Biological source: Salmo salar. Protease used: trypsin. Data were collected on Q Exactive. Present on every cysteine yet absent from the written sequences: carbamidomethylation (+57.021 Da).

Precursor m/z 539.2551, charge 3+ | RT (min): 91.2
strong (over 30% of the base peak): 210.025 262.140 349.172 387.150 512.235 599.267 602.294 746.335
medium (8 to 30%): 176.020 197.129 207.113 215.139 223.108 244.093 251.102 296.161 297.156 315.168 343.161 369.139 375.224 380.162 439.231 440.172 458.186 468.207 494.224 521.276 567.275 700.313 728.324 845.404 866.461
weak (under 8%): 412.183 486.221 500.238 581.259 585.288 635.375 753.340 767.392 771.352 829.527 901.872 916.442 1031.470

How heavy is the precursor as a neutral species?
Take the m/z, subtract 1.00728, multiply what remains by 3, and you get 1614.743 Da.

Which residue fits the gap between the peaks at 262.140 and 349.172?
Between the peaks lies a gap of 87.032, matching serine (S), for which the residue mass is 87.032.

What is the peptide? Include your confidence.
ELAN[Deamidated]GVDAVFSYSDK [strong, 95%]

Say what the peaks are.
ion	m/z
y6	746.34
y5	599.27
y3	349.17
y4	512.24
int. N[Deamidated]GVD	387.15
y2	262.14
a2	215.14
int. SY-CO	223.11
int. AN[Deamidated]G	244.09
y7	845.40
b7	700.31
int. SY	251.10
b5-H2O	468.21
y6-H2O	728.32
b3-H2O	296.16
y4-H2O	494.22
int. AN[Deamidated]GV	343.16
b6-H2O	567.28
y8	916.44
y9	1031.47
b8	771.35
y5-H2O	581.26
b6	585.29
b5	486.22
b8-H2O	753.34

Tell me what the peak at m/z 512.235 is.
The ion observed at m/z 512.235 is y4. It represents the last 4 residues (YSDK), charge 1+.

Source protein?
Hemopexin (hpxb, A0A1S3MVQ2), residues 297 to 311.

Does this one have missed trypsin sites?
It has none.

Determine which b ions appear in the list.
b5, b6, b7 and b8.